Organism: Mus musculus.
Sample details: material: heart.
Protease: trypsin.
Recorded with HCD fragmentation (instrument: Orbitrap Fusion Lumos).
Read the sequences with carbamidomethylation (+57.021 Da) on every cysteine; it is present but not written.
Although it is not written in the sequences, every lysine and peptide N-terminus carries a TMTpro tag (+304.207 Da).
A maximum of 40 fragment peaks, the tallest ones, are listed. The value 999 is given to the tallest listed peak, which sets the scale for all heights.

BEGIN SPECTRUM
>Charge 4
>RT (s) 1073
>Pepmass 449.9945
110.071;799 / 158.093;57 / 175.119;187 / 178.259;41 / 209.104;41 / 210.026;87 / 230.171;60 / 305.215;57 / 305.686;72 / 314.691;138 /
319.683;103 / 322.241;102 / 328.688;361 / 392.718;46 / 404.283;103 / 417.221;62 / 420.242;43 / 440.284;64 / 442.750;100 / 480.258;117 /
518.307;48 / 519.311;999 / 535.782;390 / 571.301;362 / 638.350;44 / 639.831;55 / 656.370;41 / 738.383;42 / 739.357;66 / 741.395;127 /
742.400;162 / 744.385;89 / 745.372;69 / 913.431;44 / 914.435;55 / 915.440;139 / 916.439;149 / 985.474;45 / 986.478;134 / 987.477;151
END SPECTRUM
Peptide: VDHGAEIITQ[-17.0265]SPSR
ID confidence: 0.30
Observed mass: 1795.949 Da
Peak assignments:
immonium H	110.07
y1-17	158.09
y1	175.12
whole tag	305.22
b3-18^2+	319.68
b3^2+	328.69
b5^2+	392.72
b1	404.28
y8^2+	442.75
b2	519.31
y11^2+	571.30
y12^2+	639.83
b3	656.37